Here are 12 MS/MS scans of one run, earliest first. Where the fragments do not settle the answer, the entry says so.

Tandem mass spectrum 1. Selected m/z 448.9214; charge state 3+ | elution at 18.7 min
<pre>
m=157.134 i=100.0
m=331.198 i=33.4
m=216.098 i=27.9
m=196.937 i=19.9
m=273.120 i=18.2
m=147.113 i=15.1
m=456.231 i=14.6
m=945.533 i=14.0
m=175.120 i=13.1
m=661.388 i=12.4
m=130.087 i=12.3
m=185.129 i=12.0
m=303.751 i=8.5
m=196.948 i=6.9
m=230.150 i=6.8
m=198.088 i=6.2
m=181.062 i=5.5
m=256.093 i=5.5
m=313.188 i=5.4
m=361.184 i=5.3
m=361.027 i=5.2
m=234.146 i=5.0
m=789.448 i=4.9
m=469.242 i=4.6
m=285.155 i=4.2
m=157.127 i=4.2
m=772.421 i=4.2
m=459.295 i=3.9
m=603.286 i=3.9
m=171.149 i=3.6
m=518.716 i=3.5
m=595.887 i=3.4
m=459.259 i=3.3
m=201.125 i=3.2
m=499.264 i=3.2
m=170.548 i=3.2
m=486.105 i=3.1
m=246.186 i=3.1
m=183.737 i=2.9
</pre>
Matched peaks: 147.113 y1 | 234.146 y2 | 331.198 y3 | 459.295 y4 | 230.150 y4++ | 661.388 y6 | 789.448 y7 | 945.533 y9 | 185.129 b2 | 130.087 y1-NH3 | 313.188 y3-H2O | 772.421 y7-NH3 | 157.134 a2 | 198.088 SQ-H2O internal | 201.125 IS internal | 216.098 SQ internal | 273.120 SQG internal | 285.155 QGV internal | 459.259 QTTK internal
Suggested sequence: AISQGVQTTKPSK (confident)
Formula: C57H101N17O20 | Monoisotopic mass: 1343.7409 Da | Bond coverage: 8 of 12 | Specificity: one end was not made by the enzyme | Order taken from the database: A1-I2, S3-Q4, G5-V6

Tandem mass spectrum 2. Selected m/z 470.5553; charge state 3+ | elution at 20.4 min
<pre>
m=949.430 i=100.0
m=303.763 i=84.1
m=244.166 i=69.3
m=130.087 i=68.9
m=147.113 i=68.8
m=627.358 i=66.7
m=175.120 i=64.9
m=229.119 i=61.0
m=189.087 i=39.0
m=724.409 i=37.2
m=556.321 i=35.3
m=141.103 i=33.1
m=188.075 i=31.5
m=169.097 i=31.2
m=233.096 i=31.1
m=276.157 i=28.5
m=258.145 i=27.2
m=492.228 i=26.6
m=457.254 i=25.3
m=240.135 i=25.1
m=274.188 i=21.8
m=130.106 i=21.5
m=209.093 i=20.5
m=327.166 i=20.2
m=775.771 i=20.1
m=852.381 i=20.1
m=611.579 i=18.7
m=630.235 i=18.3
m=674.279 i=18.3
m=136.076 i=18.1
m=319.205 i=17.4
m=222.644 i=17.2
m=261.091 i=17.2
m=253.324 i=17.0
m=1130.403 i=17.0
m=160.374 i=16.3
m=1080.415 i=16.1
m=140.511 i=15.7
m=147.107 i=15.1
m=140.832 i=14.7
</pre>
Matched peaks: 147.113 y1 | 276.157 y2 | 492.228 y4 | 852.381 y7 | 949.430 y8 | 261.091 b2 | 130.087 y1-NH3 | 258.145 y2-H2O | 233.096 a2 | 327.166 PTQ internal | 674.279 PTQMSE internal
Suggested sequence: MEAKPTQMSEEK at M+1 (confident)
Formula: C57H97N15O22S2 | Monoisotopic mass: 1407.6374 Da | Bond coverage: 6 of 11 | Order taken from the database: M1-E2, A3-K4, T6-M8, S9-E10

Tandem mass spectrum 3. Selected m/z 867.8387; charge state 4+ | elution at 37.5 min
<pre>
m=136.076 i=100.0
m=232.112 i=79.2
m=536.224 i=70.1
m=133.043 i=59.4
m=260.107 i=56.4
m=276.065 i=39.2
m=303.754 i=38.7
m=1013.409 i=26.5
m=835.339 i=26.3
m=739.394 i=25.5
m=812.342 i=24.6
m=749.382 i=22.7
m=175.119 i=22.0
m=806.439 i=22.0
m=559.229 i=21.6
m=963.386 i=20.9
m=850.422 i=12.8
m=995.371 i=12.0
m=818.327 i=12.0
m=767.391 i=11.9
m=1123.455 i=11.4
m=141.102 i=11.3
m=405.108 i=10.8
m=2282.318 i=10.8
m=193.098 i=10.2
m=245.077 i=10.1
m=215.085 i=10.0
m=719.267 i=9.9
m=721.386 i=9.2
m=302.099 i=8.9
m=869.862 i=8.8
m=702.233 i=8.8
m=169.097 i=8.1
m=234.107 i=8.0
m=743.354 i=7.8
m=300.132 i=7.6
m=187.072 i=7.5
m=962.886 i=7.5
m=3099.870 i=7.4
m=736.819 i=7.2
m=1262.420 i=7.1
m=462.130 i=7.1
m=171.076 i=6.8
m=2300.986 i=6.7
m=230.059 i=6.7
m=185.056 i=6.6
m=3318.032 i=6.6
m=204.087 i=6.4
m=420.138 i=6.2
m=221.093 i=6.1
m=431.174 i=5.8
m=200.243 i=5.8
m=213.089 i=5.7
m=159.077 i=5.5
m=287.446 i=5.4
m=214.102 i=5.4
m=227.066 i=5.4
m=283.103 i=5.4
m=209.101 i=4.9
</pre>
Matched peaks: 175.119 y1 | 536.224 y4 | 835.339 y7 | 995.371 y8 | 812.342 y13++ | 869.862 y14++ | 962.886 y16++ | 1013.409 y17++ | 1123.455 y19++ | 260.107 b2 | 431.174 b4 | 559.229 b5 | 719.267 b6 | 818.327 b7 | 702.233 b6-NH3 | 1262.420 b11-NH3 | 133.043 a1 | 232.112 a2 | 159.077 TG internal | 187.072 EG internal | 193.098 GY-CO internal | 221.093 GY internal | 227.066 DE-H2O internal | 245.077 DE internal | 276.065 C(+57.02)D internal | 300.132 NGQ internal | 302.099 DEG internal | 405.108 C(+57.02)DE internal | 420.138 C(+57.02)VC(+57.02) internal | 462.130 C(+57.02)DEG internal | 136.076 imm. Y | 963.386 y16++ 13C
Suggested sequence: C(+57.02)VNGQC(+57.02)VC(+57.02)DEGYTGEDC(+57.02)AQLRC(+57.02)PSDC(+57.02)NSR at M+1 (confident)
Formula: C131H207N45O54S6 | Monoisotopic mass: 3466.3159 Da | Bond coverage: 14 of 28 | Order taken from the database: C1-V2, N3-G4, C8-E10, G11-Y12, G14-E15, C17-R21, P23-D25, C26-S28

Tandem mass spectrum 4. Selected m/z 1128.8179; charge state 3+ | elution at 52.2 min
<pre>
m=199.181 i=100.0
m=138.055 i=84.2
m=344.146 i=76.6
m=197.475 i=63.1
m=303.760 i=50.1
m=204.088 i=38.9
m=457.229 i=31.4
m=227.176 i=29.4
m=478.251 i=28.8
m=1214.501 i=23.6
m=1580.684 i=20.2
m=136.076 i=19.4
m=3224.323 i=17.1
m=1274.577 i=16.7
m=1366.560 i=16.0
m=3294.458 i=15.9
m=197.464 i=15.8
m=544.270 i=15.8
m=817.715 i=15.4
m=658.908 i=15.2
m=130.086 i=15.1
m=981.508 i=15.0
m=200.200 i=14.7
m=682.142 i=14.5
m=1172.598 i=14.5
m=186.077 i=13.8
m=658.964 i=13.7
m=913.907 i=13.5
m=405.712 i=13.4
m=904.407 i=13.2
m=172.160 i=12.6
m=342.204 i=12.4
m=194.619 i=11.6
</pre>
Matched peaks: 478.251 y4 | 1366.560 y12 | 1580.684 y14 | 227.176 b2 | 342.204 b3 | 457.229 b4 | 130.086 y1-NH3 | 199.181 a2 | 344.146 LDD internal | 136.076 imm. Y
Suggested sequence: LLDDISN(+0.98)GYDDSENGGHTLGDSSYSYETTEK at M+1 (doubtful); alternatively LLDDISNGYDDSEN(+0.98)GGHTLGDSSYSYETTEK at M+1 (doubtful)

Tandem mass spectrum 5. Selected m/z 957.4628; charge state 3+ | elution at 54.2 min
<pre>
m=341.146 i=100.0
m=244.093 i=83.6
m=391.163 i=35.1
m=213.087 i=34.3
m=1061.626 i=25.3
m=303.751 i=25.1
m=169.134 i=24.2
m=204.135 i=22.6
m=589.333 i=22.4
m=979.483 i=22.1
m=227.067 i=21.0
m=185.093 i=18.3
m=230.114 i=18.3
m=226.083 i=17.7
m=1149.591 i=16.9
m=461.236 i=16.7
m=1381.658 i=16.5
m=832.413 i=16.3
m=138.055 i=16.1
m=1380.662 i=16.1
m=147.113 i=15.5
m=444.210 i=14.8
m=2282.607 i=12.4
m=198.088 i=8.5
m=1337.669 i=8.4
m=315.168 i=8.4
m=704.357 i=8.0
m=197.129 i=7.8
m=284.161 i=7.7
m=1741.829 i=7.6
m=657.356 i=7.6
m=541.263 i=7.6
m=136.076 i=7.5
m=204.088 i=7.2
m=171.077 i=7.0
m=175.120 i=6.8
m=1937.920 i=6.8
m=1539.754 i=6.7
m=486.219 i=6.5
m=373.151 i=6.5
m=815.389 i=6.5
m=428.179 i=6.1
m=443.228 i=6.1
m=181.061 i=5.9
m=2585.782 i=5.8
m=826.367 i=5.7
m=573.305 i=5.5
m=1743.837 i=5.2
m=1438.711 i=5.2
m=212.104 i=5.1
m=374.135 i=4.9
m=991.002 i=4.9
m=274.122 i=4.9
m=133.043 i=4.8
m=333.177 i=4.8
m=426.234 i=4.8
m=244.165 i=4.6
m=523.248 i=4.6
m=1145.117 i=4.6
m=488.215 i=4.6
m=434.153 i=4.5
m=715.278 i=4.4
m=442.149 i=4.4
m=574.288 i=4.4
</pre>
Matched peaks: 147.113 y1 | 204.135 y2 | 333.177 y3 | 461.236 y4 | 589.333 y5 | 704.357 y6 | 832.413 y7 | 979.483 y8 | 1149.591 y10 | 1337.669 y12 | 1438.711 y13 | 1539.754 y14 | 1741.829 y16 | 244.093 b2 | 391.163 b3 | 488.215 b4 | 315.168 y3-H2O | 443.228 y4-H2O | 444.210 y4-NH3 | 815.389 y7-NH3 | 226.083 b2-H2O | 227.067 b2-NH3 | 373.151 b3-H2O | 374.135 b3-NH3 | 826.367 b7-H2O | 169.134 PV-CO internal | 185.093 SP internal | 197.129 PV internal | 213.087 PD internal | 284.161 SPV internal | 341.146 PDQ internal | 426.234 QISP internal | 541.263 PDQIS internal
Suggested sequence: QDFPDQISPVSDTTSTGLFQDKQEGK at M+2 (confident)
Formula: C123H190N32O47 | Monoisotopic mass: 2867.3461 Da | Bond coverage: 16 of 25 | Order taken from the database: Q1-D2, D5-V10, S11-D12, S15-T16, G17-L18

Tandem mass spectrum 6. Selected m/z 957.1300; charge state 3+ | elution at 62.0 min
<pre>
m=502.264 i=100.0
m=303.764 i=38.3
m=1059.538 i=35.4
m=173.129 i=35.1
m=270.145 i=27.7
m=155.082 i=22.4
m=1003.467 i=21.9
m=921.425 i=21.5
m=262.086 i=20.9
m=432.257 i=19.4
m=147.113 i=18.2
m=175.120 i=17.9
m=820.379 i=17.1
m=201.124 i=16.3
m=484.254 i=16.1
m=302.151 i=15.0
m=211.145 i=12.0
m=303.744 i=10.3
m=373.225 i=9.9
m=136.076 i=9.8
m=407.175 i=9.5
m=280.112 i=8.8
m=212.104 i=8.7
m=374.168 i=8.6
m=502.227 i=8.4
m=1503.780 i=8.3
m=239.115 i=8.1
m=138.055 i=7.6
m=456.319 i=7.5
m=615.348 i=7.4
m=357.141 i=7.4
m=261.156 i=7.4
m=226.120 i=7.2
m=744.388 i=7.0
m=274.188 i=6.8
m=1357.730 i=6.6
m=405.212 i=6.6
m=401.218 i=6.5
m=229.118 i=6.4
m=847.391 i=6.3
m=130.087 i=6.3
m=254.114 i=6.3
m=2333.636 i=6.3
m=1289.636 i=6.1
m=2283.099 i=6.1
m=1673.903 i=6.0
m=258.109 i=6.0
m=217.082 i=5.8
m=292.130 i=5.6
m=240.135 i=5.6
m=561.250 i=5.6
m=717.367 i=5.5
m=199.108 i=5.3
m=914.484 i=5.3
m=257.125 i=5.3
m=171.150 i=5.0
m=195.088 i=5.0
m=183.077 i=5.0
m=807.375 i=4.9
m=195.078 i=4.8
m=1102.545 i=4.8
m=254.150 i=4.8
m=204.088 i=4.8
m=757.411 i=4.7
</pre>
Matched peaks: 147.113 y1 | 261.156 y2 | 405.212 y4 | 502.264 y5 | 615.348 y6 | 1003.467 y10 | 1102.545 y11 | 201.124 b2 | 1059.538 b10 | 130.087 y1-NH3 | 484.254 y5-H2O | 173.129 a2 | 254.150 VPG internal | 302.151 PGF internal | 401.218 VPGF internal | 407.175 FVC(+57.02) internal | 561.250 PGFVC(+57.02) internal
Suggested sequence: SIDTSEAQKVPGFVC(+57.02)FVSADDIPGSNK at M+1 (fairly confident)
Formula: C124H194N32O44S | Monoisotopic mass: 2867.3647 Da | Bond coverage: 9 of 26 | Order taken from the database: S1-I2, D3-V10, P11-F16, S18-D21, G24-S25

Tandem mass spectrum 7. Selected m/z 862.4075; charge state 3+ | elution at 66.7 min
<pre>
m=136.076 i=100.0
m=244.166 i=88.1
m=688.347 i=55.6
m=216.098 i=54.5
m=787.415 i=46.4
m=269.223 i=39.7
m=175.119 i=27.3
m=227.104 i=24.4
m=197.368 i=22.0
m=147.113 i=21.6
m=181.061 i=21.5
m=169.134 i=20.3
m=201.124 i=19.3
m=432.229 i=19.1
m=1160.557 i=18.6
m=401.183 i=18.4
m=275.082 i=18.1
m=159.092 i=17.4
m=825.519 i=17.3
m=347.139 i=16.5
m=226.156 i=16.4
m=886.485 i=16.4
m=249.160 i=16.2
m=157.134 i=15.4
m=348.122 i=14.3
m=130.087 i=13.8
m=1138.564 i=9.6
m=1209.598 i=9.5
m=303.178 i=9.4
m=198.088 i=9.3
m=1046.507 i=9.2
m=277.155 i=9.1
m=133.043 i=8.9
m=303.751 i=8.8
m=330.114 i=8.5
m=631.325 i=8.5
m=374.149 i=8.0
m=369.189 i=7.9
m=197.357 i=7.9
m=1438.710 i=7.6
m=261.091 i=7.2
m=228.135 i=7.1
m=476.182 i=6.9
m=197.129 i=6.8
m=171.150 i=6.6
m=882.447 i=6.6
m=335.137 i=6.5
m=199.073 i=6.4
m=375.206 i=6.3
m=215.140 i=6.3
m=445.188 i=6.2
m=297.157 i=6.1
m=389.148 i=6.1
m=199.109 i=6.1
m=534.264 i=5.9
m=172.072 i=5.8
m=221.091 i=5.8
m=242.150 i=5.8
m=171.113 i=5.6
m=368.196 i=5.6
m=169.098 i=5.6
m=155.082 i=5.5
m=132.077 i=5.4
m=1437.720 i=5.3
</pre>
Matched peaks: 147.113 y1 | 244.166 y2 | 375.206 y3 | 432.229 y4 | 631.325 y6 | 688.347 y7 | 787.415 y8 | 886.485 y9 | 1046.507 y10 | 1160.557 y11 | 216.098 b2 | 347.139 b3 | 476.182 b4 | 130.087 y1-NH3 | 226.156 y2-H2O | 198.088 b2-H2O | 199.073 b2-NH3 | 330.114 b3-NH3 | 221.091 GY internal | 228.135 LN internal | 261.091 ME internal | 275.082 NC(+57.02) internal | 348.122 MES internal | 374.149 NC(+57.02)V internal | 389.148 QME internal | 133.043 imm. C(cam) | 136.076 imm. Y
Suggested sequence: SQMESMLVN(+0.98)GYALNC(+57.02)VVGAQGMPK (tentative); alternatively SQMESMLVNGYALNC(+57.02)VVGAQGMPK at M+1 (tentative)
The extra dalton could be deamidation or an isotope peak.

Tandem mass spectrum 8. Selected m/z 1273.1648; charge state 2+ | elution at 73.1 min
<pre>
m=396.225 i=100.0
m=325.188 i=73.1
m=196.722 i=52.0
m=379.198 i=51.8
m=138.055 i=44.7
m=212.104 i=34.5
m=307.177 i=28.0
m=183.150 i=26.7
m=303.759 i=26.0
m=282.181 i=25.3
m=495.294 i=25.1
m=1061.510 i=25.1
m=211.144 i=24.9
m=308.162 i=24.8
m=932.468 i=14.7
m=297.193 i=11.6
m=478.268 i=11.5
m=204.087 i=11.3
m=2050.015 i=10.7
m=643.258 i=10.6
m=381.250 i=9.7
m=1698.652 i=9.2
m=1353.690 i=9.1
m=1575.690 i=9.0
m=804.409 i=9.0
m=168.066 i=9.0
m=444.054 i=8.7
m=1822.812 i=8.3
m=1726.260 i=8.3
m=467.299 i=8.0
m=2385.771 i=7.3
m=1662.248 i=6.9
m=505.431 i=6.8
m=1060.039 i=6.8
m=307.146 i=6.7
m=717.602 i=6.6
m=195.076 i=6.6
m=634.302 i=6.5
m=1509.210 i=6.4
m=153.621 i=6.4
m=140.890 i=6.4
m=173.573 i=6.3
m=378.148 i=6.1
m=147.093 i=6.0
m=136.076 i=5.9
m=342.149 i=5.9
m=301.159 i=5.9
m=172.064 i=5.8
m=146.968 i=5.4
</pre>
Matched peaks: 634.302 y5 | 804.409 y7 | 932.468 y9 | 1061.510 y10 | 2050.015 y19 | 212.104 b2 | 325.188 b3 | 396.225 b4 | 495.294 b5 | 195.076 b2-NH3 | 307.177 b3-H2O | 308.162 b3-NH3 | 379.198 b4-NH3 | 478.268 b5-NH3 | 297.193 a3 | 467.299 a5 | 183.150 PL-CO internal | 211.144 PL internal | 282.181 PLA internal | 381.250 PLAV internal
Suggested sequence: NPLAVPLLGC(+57.02)TFTVEGAGLTEEQK at M+1 (fairly confident)
Formula: C112H182N28O37S | Monoisotopic mass: 2543.2941 Da | Bond coverage: 8 of 23 | Order taken from the database: N1-P2, P6-V14, G16-A17, G18-L19, T20-K24

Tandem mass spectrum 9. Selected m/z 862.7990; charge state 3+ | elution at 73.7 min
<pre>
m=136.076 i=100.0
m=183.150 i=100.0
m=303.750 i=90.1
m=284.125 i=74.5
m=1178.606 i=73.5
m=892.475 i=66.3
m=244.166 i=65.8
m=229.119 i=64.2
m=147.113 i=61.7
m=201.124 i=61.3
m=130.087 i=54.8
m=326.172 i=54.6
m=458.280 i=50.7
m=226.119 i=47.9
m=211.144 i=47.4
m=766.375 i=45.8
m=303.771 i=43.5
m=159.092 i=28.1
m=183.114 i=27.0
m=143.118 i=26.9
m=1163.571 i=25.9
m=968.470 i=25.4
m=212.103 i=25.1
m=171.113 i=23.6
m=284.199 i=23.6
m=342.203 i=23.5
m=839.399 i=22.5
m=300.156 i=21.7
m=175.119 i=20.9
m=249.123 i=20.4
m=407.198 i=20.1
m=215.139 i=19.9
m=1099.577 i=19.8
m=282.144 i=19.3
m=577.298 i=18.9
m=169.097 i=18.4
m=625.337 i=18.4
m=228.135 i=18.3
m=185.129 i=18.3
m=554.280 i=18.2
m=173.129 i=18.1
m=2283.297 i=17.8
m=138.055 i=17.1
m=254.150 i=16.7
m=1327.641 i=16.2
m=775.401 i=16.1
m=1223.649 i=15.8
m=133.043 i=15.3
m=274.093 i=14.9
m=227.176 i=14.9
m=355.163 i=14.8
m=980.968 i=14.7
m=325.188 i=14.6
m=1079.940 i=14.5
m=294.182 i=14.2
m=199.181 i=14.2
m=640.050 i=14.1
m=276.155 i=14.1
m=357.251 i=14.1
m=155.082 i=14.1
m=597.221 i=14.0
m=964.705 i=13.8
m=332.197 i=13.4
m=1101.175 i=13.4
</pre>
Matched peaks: 147.113 y1 | 244.166 y2 | 625.337 y5 | 968.470 y8 | 1178.606 y10 | 458.280 b4 | 342.203 b7++ | 1223.649 b13 | 130.087 y1-NH3 | 226.119 PGA internal | 254.150 VPG internal | 284.125 PAD internal | 300.156 ADL internal | 325.188 VPGA internal | 326.172 PID internal | 554.280 PIDVE internal
Suggested sequence: KMVVPGALGSPADLAPIDVEFSFPK at M+1 (fairly confident)
Formula: C120H189N27O34S | Monoisotopic mass: 2584.3611 Da | Bond coverage: 8 of 24 | Order taken from the database: K1-V4, P5-A7, L8-D13, L14-A15, P16-I17, D18-E20, F21-F23

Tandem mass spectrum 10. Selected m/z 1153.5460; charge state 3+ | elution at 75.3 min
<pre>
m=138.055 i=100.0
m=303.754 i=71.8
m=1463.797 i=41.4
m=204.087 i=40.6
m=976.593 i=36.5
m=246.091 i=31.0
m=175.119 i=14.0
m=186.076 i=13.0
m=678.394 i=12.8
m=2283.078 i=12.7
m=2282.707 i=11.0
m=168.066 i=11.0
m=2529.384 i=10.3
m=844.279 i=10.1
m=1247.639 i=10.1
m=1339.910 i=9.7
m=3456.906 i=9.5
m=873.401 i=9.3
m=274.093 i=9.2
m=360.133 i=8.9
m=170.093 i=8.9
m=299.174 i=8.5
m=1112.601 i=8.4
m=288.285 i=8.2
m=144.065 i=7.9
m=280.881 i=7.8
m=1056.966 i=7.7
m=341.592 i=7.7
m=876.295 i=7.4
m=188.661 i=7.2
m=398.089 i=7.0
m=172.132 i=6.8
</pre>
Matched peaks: 175.119 y1 | 678.394 y5 | 976.593 y8 | 1463.797 y13 | 246.091 b2 | 360.133 b3
Suggested sequence: NMNC(+57.02)IEMGGNPLENSGFQPGAFDGLKLNYLR at M+2 (doubtful); alternatively NMNC(+57.02)IEMGGNPLEN(+0.98)SGFQPGAFDGLKLNYLR at M+1 (doubtful); alternatively NMNC(+57.02)IEMGGN(+0.98)PLENSGFQPGAFDGLKLNYLR at M+1 (doubtful)
The extra dalton could be deamidation or an isotope peak.

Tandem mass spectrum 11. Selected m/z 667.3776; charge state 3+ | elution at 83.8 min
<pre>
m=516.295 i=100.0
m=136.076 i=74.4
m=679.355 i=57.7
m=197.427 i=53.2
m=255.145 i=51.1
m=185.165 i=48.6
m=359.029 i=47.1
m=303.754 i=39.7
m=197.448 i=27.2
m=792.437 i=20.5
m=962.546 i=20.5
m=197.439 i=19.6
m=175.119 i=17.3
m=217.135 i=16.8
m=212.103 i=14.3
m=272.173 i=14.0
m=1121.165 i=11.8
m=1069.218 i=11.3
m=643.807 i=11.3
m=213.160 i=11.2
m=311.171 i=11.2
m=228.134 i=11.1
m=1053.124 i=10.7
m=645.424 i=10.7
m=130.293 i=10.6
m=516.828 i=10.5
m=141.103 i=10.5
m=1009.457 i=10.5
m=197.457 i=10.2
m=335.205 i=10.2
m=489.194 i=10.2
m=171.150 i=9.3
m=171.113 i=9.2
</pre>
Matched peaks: 175.119 y1 | 272.173 y2 | 516.295 y4 | 679.355 y5 | 792.437 y6 | 962.546 y8 | 213.160 b2 | 255.145 y2-NH3 | 185.165 a2 | 171.113 GL internal | 228.134 VQ internal | 136.076 imm. Y
Suggested sequence: LVQTFFTTVGLLYPFPR at M+1 (fairly confident)
Formula: C99H147N21O23 | Monoisotopic mass: 1998.0979 Da | Bond coverage: 7 of 16 | Order taken from the database: L1-V2, Q3-V9, G10-L11, P14-F15

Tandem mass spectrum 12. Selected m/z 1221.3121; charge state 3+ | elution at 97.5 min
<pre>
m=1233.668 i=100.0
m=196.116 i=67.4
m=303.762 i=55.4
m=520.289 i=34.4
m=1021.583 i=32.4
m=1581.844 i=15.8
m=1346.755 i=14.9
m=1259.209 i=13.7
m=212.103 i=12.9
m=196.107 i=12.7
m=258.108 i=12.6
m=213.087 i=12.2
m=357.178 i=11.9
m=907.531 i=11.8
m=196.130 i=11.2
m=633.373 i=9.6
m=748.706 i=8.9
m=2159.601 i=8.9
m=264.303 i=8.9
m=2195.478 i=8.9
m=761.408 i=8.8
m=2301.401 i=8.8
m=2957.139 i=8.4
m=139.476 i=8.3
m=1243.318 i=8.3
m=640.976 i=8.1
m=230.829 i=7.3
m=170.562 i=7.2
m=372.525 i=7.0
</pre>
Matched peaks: 520.289 y4 | 633.373 y5 | 1021.583 y9 | 1233.668 y11 | 1346.755 y12 | 258.108 b3 | 357.178 b4 | 907.531 b10 | 213.087 PD internal
Suggested sequence: EGAVPIGIGIGNADITEMQTISFIPDFAVAIPTFR at M+1 (tentative)

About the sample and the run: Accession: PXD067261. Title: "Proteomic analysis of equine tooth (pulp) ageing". Material from Equus caballus was analysed. Experimental condition: material: dental pulp of cheek tooth; extract: guanidine hydrochloride extract. Digestion protease: trypsin. The instrument in this experiment was Q Exactive HF.